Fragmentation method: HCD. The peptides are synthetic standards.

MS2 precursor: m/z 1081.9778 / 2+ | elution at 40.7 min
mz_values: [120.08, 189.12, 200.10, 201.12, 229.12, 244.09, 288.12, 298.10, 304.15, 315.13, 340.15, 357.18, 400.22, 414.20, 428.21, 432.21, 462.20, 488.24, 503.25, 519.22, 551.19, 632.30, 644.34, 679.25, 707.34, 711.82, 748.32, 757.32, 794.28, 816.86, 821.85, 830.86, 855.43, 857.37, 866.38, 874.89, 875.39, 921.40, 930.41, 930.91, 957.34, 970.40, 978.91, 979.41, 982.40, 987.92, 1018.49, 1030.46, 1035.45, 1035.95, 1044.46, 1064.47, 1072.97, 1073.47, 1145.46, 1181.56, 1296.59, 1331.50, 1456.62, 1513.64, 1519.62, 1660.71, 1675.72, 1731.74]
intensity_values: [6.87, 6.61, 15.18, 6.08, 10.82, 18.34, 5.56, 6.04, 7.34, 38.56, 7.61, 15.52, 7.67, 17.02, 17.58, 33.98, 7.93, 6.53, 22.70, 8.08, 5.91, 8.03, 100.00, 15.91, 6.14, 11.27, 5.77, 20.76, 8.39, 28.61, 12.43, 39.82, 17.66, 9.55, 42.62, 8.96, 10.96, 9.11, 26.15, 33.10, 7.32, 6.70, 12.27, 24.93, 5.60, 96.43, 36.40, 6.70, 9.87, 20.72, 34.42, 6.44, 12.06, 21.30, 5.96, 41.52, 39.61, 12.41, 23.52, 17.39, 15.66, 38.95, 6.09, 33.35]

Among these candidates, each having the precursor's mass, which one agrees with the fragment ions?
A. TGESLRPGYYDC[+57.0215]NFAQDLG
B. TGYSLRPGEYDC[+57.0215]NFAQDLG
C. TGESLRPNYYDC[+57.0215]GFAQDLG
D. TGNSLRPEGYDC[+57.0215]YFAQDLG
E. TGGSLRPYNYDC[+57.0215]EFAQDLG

TGESLRPNYYDC[+57.0215]GFAQDLG, candidate C. The b and y ions that match come to 18 for A, 15 for B, 26 for C, 14 for D and 15 for E.

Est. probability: 99%
Identified fragments:
120.08	imm. F
189.12	y(2)
200.10	internal AQ
201.12	internal SL
229.12	internal DL
244.09	internal QD
288.12	b(3)
304.15	y(3)
315.13	internal AQD
357.18	internal QDL
414.20	y(4)-H2O
428.21	internal AQDL
432.21	y(4)
462.20	internal FAQD
488.24	b(5)
503.25	y(5)
632.30	y(6)-H2O
644.34	b(6)
707.34	y(7)
748.32	b(13)-H2O++
757.32	b(13)++
821.85	b(14)-H2O++
830.86	b(14)++
855.43	b(8)
857.37	b(15)-H2O++
866.38	b(15)++
921.40	b(16)-H2O++
930.41	b(16)++
930.91	b(16)++ M+1
978.91	b(17)-H2O++
979.41	b(17)-NH3++
982.40	y(9)
987.92	b(17)++
1018.49	b(9)
1035.45	b(18)-H2O++
1035.95	b(18)-NH3++
1044.46	b(18)++
1072.97	precursor-H2O++
1073.47	precursor-NH3++
1145.46	y(10)
1181.56	b(10)
1296.59	b(11)
1456.62	b(12)
1513.64	b(13)
1519.62	y(13)
1660.71	b(14)
1675.72	y(14)
1731.74	b(15)